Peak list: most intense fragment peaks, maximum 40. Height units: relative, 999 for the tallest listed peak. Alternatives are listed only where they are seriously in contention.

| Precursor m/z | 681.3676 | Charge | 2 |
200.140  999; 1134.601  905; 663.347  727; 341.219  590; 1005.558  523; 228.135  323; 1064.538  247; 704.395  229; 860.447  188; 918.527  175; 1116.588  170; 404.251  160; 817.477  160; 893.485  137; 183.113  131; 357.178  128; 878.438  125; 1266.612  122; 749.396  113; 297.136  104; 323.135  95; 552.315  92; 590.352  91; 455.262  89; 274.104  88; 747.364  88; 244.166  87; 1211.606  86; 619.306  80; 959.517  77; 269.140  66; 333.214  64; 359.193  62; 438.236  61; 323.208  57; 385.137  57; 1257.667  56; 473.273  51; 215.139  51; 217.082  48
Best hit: NIESTLNSVASVK
P(correct): 99%
Formula: C57H100N16O22 | Calculated mass: 1360.7198 Da | Error: +0.6 ppm | Intensity explained: 52% | Backbone bonds with an ion: 8 of 12 | From protein: Exocyst complex component EXO70 (EXO70, P19658) | Residues: 63-75 | Species: Saccharomyces cerevisiae | Observed mass: 1360.721 Da | Order not fixed by the main ion series: N1-I2, S8-V9, S11-K13
Explained peaks:
m/z 200.140: a2
m/z 215.139: TL internal
m/z 217.082: ES internal
m/z 228.135: b2
m/z 333.214: y3
m/z 357.178: b3
m/z 404.251: y4
m/z 590.352: y6
m/z 704.395: y7
m/z 817.477: y8
m/z 918.527: y9
m/z 1005.558: y10
m/z 1116.588: y11-H2O
m/z 1134.601: y11

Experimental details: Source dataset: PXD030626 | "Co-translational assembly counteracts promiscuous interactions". The sample analysed here came from Saccharomyces cerevisiae. Sample details: material: affinity pull-down eluate. Proteins were subjected to digestion with trypsin. Which instrument? Orbitrap Fusion Lumos. Peaks come from MaxQuant's processed lists, in which most multiply charged fragments are given as 1+.